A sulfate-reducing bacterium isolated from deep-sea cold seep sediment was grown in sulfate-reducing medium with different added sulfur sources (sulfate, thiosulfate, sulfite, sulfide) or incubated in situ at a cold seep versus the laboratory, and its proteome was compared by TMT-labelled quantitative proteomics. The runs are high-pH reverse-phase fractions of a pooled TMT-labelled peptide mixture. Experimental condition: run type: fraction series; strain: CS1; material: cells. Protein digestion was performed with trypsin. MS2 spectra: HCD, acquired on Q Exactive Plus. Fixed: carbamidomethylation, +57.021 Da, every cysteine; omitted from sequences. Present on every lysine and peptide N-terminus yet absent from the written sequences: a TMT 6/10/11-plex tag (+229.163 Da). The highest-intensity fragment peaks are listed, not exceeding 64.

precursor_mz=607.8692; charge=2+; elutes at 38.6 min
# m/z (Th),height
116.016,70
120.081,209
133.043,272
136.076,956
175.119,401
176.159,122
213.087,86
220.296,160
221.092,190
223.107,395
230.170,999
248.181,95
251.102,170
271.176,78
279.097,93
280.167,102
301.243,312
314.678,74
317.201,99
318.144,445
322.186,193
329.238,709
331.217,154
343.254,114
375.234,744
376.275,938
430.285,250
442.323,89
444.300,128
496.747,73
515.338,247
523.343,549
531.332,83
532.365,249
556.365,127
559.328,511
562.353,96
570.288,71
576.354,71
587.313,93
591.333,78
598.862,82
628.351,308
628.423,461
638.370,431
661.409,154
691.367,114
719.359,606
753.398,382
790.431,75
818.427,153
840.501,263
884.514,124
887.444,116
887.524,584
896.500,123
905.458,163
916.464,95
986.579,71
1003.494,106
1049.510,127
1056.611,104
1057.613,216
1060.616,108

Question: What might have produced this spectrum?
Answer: {"TLALPDSLR": "99%"}

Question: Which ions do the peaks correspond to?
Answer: cleaved tag 230.170 | y3 375.234 | b4 628.423 | y1 175.119 | b6 840.501 | b3 515.338 | b1 331.217 | b2 444.300 | y8 884.514 | y5 587.313 | precursor-H2O(2+) 598.862 | y2-NH3 271.176 | y5-NH3 570.288

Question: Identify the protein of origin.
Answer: quinolinate synthase (DQK91_05575, A0A6P1ZJ89), residues 170 to 178; number of other genes with the same peptide: 1.

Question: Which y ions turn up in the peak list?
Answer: y1, y3, y5 and y8.

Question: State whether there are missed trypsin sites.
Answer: Zero missed sites.